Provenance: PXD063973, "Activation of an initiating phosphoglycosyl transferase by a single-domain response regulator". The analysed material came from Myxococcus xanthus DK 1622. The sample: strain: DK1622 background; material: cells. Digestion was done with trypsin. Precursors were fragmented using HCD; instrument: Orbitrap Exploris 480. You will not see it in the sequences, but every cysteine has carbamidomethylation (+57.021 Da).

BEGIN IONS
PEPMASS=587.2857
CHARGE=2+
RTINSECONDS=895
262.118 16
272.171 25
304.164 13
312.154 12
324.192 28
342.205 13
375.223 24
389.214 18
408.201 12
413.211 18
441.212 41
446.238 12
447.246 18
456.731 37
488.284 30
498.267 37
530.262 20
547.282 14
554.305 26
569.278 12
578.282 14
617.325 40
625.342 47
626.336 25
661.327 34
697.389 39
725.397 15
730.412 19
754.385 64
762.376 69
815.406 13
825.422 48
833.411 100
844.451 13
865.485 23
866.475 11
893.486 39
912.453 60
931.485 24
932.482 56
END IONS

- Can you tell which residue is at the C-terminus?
  Arginine (R)

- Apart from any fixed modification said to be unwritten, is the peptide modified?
  No modifications to list.

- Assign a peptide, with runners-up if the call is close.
  GGFSAEALHER
Estimated confidence: firm, 99%

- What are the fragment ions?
  y2 = 304.164, y4 = 554.305, y5 = 625.342, y6 = 754.385, y7 = 825.422, y7^2 = 413.211, y8 = 912.453, y8^2 = 456.731, y9^2 = 530.262, b3 = 262.118, prec-H2O^2 = 578.282

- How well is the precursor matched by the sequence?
  The m/z calculates to 587.2860, so the error is -0.5 ppm.

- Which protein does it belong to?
  Acetyl-coenzyme A synthetase (acsA, Q1D984), residues 179 to 189.

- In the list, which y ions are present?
  y2, y4, y5, y6, y7, y8 and y9.